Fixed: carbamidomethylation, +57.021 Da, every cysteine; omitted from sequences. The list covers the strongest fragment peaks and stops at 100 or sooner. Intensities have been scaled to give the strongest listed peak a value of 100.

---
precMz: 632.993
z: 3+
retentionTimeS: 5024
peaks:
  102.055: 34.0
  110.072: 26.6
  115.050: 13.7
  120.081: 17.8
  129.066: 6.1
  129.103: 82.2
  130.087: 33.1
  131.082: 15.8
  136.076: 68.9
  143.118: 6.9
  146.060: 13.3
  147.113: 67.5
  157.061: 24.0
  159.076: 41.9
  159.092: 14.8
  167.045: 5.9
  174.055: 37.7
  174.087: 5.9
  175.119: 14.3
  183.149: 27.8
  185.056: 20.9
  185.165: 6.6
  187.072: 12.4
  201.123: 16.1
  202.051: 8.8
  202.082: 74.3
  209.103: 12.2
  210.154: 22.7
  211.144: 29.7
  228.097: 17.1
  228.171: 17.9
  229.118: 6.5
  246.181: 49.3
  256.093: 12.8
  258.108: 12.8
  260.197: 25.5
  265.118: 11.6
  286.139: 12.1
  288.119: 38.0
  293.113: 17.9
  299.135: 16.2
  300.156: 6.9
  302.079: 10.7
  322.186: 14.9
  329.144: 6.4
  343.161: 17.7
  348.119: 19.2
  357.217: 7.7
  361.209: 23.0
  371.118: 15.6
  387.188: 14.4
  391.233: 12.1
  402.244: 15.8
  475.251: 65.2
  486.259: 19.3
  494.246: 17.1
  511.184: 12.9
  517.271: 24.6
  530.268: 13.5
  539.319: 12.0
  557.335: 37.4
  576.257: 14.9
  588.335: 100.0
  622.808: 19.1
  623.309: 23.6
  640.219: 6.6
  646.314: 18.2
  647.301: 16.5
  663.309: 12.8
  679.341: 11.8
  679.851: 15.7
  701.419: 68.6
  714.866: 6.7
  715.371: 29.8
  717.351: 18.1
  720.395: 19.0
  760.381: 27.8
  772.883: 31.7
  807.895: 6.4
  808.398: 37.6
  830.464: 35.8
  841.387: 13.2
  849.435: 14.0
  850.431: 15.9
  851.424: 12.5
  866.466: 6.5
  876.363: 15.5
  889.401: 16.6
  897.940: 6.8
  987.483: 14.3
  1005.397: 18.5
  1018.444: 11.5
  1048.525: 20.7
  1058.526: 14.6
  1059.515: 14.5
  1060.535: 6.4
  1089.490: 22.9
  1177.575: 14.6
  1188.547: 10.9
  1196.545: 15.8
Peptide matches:
#1 VKETVYEW(diox)ELLNDVK, 0.90
Matched intensity: 41%; Cleavages seen: 12 of 14; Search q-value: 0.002
Fragment assignments: 147.11 [y1] | 246.18 [y2] | 361.21 [y3] | 475.25 [y4] | 588.34 [y5] | 701.42 [y6] | 830.46 [y7] | 1048.53 [y8] | 1177.58 [y9] | 228.17 [b2] | 357.22 [b3] | 557.34 [b5] | 720.40 [b6] | 849.44 [b7] | 1196.55 [b9] | 129.10 [y1-H2O] | 130.09 [y1-NH3] | 211.14 [b2-NH3] | 539.32 [b5-H2O] | 646.31 [b10-H2O(2+)] | 329.14 [NDV internal] | 343.16 [LND internal] | 511.18 [YEW(diox) internal] | 102.06 [E immonium] | 136.08 [Y immonium] | 159.09 [W immonium]

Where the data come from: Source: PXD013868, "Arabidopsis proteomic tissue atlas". Source organism: Arabidopsis thaliana. Sample conditions: strain: Columbia-0; genotype: wild type. Proteolysis was carried out with trypsin. The fragmentation method was HCD, and the measurements were made on Q Exactive HF.